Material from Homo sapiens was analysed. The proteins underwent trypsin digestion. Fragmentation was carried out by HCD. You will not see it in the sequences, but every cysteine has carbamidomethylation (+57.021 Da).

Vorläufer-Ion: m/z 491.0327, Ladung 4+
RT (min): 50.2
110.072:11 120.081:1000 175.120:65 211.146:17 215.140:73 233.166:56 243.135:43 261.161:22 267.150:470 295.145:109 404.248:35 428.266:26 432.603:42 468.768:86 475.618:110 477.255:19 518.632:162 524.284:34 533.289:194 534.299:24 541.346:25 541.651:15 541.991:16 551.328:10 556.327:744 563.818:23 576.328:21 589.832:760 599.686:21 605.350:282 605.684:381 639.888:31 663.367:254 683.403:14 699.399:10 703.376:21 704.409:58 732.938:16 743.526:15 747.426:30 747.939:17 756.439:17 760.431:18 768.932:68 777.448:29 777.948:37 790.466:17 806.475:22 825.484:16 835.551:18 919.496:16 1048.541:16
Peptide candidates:
#1 FFLEETLVRRELPGVR	98%
Elemental formula: C90H145N25O24; Calculated mass: 1960.0894 Da; Precursor error: +6.2 ppm; Backbone bonds with an ion: 8 of 15; Protein match: Opioid growth factor receptor (OGFR, Q9NZT2); Location: 235-250; Observed mass: 1960.102 Da; Residues whose order the peaks leave open: T6-E11, P13-V15
Fragment annotation: y1 175.120, y4 428.266, y5 541.346, y11^3+ 432.603, y12^3+ 475.618, y13^2+ 777.448, y13^3+ 518.632, y14^3+ 556.327, y15^3+ 605.350, b2 295.145, y11-NH3^2+ 639.888, y12-NH3^2+ 704.409, y13-NH3^2+ 768.932, a2 267.150, int. LP 211.146, int. TL 215.140, int. FL-CO 233.166, int. LE 243.135, int. FL 261.161, imm. F 120.081, y15^3+ 13C 605.684, y13^2+ 13C 777.948